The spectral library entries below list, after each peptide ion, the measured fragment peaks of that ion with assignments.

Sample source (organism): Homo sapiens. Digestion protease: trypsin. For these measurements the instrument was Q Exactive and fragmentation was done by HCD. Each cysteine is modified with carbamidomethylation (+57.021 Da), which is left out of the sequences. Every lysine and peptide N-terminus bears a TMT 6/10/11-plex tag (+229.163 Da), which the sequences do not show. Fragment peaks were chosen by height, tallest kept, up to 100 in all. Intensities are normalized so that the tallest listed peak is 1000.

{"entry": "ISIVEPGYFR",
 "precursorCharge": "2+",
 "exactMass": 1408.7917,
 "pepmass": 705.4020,
 "peak_list": [[230.170,1000,"whole tag"],[639.325,829,"y5"],[1255.680,516],[771.481,393,"b5"],[1067.551,341,"y9"],[175.119,321,"y1"],[430.286,295,"b2"],[136.076,284,"imm(Y)"],[376.275,273],[543.370,269,"b3"],[120.081,261,"imm(F)"],[642.439,248,"b4"],[315.259,235,"a1"],[343.254,212,"b1"],[622.298,183,"y5-NH3"],[761.345,182],[1252.673,176],[586.336,168],[248.181,147],[305.161,128,"y2-NH3"],[318.145,124,"PGY internal"],[925.554,120,"b7"],[1251.672,114],[155.081,112,"PG internal"],[867.435,108,"y7"],[515.376,105,"a3"],[1254.678,98],[874.429,96],[158.092,90,"y1-NH3"],[355.214,80],[437.219,80],[1180.630,80],[476.277,77],[743.485,77,"a5"],[980.519,64,"y8"],[709.368,62],[632.301,61],[190.097,56],[186.153,55],[173.149,55],[201.123,54,"SI internal"],[540.797,54],[465.214,52,"PGYF internal"],[572.365,52],[579.292,50],[358.229,47],[525.360,46,"b3-H2O"],[412.276,45,"b2-H2O"],[489.360,45],[1237.662,45],[700.427,44],[193.097,44],[733.350,43],[290.150,42],[768.367,42,"y6"],[846.436,42],[322.187,41,"y2"],[1088.615,41,"b8"],[402.291,41,"a2"],[283.143,40],[472.272,40],[622.341,39],[691.361,39],[699.424,37],[227.102,36,"EP internal"],[229.118,36,"VE internal"],[614.443,36,"a4"],[341.216,35],[468.224,35,"y3-NH3"],[491.302,35],[359.212,35],[199.108,35,"EP-CO internal"],[1060.627,35,"a8"],[709.422,34],[188.160,34],[535.308,34],[481.794,34],[872.433,34],[271.150,33],[539.339,33],[390.896,32],[854.422,31],[365.238,31],[1234.660,31],[262.155,30],[401.181,30],[458.281,30],[696.398,29,"p-H2O++"],[159.091,29],[464.271,28],[482.241,27],[157.076,27],[209.093,27,"EP-H2O internal"],[473.328,27],[411.756,27],[229.166,26],[173.128,17,"SI-CO internal"],[509.834,17],[157.108,17,"y1-H2O"],[725.405,17]]}
Estimated confidence: 99%

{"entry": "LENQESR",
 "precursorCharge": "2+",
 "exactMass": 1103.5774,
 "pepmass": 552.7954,
 "peak_list": [[262.151,1000,"y2"],[947.456,990],[230.170,868,"whole tag"],[950.463,747],[714.397,442,"b4"],[175.119,424,"y1"],[586.340,391,"b3"],[633.295,315,"y5"],[843.441,312,"b5"],[472.295,309,"b2"],[158.092,301,"y1-NH3"],[343.255,276,"b1"],[488.766,273],[480.251,254],[762.337,252,"y6"],[315.259,247,"a1"],[946.458,240],[951.452,199],[815.446,192,"a5"],[698.402,182],[603.365,176],[463.307,176],[686.402,175,"a4"],[875.420,160],[930.436,145],[932.447,143],[245.124,136,"y2-NH3"],[670.405,135],[488.260,132],[248.180,130],[482.328,123],[543.795,120,"p-H2O++"],[422.738,115],[929.433,76],[376.275,73],[263.190,69],[502.773,68],[431.745,67],[569.360,63],[479.764,62],[827.441,62],[444.301,58,"a2"],[250.181,53],[408.741,53],[436.254,52],[173.149,51],[761.374,49],[176.159,48],[683.373,48],[544.287,48,"p-NH3++"],[530.776,47],[798.412,47],[240.097,44],[372.225,42],[262.102,42],[391.193,42,"y3"],[344.219,42],[348.701,42],[555.255,41],[148.061,41],[241.080,40],[623.955,40],[199.071,40],[518.315,39],[167.055,39],[629.935,39],[913.413,39],[487.255,37],[449.132,37],[262.183,36],[489.321,35],[243.108,35],[488.305,35],[521.307,35],[313.150,34],[544.776,34],[310.103,33],[241.092,32],[303.925,31],[217.081,30],[314.133,29],[358.267,28],[333.851,28],[175.156,28],[156.953,27],[259.469,26],[227.113,25],[188.160,25],[166.694,22],[149.534,21],[135.863,20],[121.033,18]]}
Estimated confidence: 98%

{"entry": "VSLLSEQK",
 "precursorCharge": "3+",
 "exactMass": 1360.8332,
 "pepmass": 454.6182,
 "peak_list": [[529.354,1000,"b3"],[376.276,873,"y1"],[416.270,860,"b2"],[230.170,704,"whole tag"],[504.334,492,"y2"],[473.328,411],[501.359,370,"a3"],[642.439,335,"b4"],[487.307,327,"y2-NH3"],[248.181,289],[329.238,266,"b1"],[480.265,208],[711.461,185,"b5-H2O"],[511.344,168,"b3-H2O"],[720.409,167,"y4"],[189.087,148,"SE-CO internal"],[633.377,123,"y3"],[398.260,120,"b2-H2O"],[729.471,113,"b5"],[615.365,105,"y3-H2O"],[393.233,100],[244.157,99,"y2-NH3++"],[301.244,95,"a1"],[365.239,93],[243.665,90],[299.674,83],[388.275,81,"a2"],[217.082,78,"SE internal"],[614.444,78,"a4"],[702.399,64,"y4-H2O"],[462.254,62],[598.339,58],[452.271,56],[486.326,54,"y2-H2O"],[173.150,53],[375.272,51],[199.071,50,"SE-H2O internal"],[593.349,50],[499.343,48],[240.097,46],[223.155,43],[952.520,42],[447.277,41],[406.757,39],[171.076,37],[924.527,37],[528.354,34],[154.050,34],[359.249,33,"y1-NH3"],[331.255,33],[175.119,33],[350.677,32],[386.259,32],[586.413,30],[237.168,30],[208.147,30],[176.159,30],[483.349,29],[372.281,28],[159.092,28],[815.466,26],[359.212,18],[183.113,18],[565.356,18],[186.153,18],[703.390,17],[343.254,17],[185.071,17],[415.268,17],[664.387,17],[304.218,17],[287.192,16],[411.761,16],[330.270,16],[503.330,16],[136.076,16],[701.477,15,"a5"],[313.243,15],[840.499,15,"b6-H2O"],[684.388,15],[575.338,15],[341.221,15],[495.776,15],[515.340,14],[120.081,14],[501.322,14],[229.166,13],[303.224,13],[240.143,13],[157.125,13],[881.484,13],[400.211,12],[473.294,12],[427.247,12],[188.160,12],[319.670,12],[1311.399,11],[198.077,11],[170.081,11],[768.406,11]]}
Estimated confidence: 99%

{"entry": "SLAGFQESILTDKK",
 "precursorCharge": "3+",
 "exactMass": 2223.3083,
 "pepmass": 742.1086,
 "peak_list": [[230.170,1000,"whole tag"],[367.270,798,"y2++"],[558.344,438,"b4"],[376.276,437,"y1"],[317.203,359,"b1"],[1034.099,358],[705.413,341,"b5"],[501.324,328,"b3"],[120.081,294,"imm(F)"],[430.286,290,"b2"],[248.181,273],[949.608,270,"y4"],[1062.693,267,"y5"],[1049.547,259,"b8"],[733.534,239,"y2"],[833.472,236,"b6"],[962.515,220,"b7"],[531.851,208,"y5++"],[1033.596,186],[1491.795,176,"b12"],[579.414,170],[631.907,169,"y7++"],[736.107,148,"p-H2O+++"],[402.292,139,"a2"],[475.309,132,"y4++"],[1026.591,129],[677.417,122,"a5"],[848.562,121,"y3"],[898.022,118,"y12++"],[1031.538,114,"b8-H2O"],[175.119,111],[289.208,103,"a1"],[136.076,100],[998.082,99],[1262.805,98,"y7"],[576.408,95],[173.150,95],[1162.635,91,"b9"],[862.507,90,"y11++"],[1025.591,88],[258.108,88,"QE internal"],[578.417,84],[1916.075,80],[696.428,76,"y8++"],[908.572,75],[366.769,73],[954.560,71,"y13++"],[588.392,71,"y6++"],[299.062,71],[424.784,71,"y3++"],[353.210,69],[1175.776,68,"y6"],[473.329,67,"a3"],[188.160,65],[186.153,65],[1640.929,61],[1569.883,61],[1275.717,60,"b10"],[176.160,58],[155.126,58],[229.167,57],[276.134,56,"FQ internal"],[760.462,55,"y9++"],[964.587,54],[761.427,54],[1391.863,54,"y8"],[481.761,53],[751.947,53,"y9-NH3++"],[159.092,53],[1144.619,53,"b9-H2O"],[795.487,52],[1910.045,48],[586.341,47],[934.518,47,"a7"],[1021.556,46,"a8"],[262.150,33],[564.358,32],[241.082,31],[1221.622,31],[694.440,31],[1841.050,30],[417.241,30],[666.862,29],[1134.641,29,"a9"],[727.440,28],[515.303,28],[1061.689,28],[1025.099,28],[722.440,28],[489.361,28],[575.408,27],[531.352,27],[169.134,27],[343.255,26],[463.309,25],[833.989,25,"y10++"],[175.156,25],[327.130,25],[412.275,24,"b2-H2O"],[1911.072,24]]}
Estimated confidence: 99%